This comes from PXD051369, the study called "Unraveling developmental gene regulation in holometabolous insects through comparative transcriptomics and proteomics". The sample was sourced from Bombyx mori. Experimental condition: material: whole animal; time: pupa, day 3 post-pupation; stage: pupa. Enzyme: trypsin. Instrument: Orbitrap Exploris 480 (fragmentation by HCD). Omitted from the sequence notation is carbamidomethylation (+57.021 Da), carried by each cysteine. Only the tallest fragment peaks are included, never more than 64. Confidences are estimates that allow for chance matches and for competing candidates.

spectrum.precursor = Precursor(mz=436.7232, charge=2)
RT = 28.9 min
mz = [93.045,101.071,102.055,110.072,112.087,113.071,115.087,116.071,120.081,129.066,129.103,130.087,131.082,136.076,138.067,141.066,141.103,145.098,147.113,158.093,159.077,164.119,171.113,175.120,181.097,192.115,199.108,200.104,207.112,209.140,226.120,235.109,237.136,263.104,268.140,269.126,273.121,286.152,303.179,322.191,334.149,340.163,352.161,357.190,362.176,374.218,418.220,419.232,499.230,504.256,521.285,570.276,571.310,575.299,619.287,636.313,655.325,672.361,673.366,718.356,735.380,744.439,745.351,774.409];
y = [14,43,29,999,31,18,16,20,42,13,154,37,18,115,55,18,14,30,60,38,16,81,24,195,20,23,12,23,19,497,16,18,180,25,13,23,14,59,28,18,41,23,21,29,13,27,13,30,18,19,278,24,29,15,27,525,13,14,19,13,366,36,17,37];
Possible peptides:
1. HVDFAQR, probability 0.99
Mass error: +2.1 ppm
Cleavages seen: 6 of 6
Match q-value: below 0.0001
Species: Bombyx mori
Residues whose order the peaks leave open: none
Annotation: 101.07 imm Q, 110.07 imm H, 112.09 imm R-17, 120.08 imm F, 158.09 y1-17, 175.12 y1, 200.10 int AQ, 209.14 a2, 235.11 int DF-28, 237.14 b2, 263.10 int DF, 286.15 y2-17, 303.18 y2, 334.15 b3-18, 352.16 b3, 357.19 y3-17, 374.22 y3, 499.23 b4, 504.26 y4-17, 521.29 y4, 619.29 y5-17, 636.31 y5, 718.36 y6-17, 735.38 y6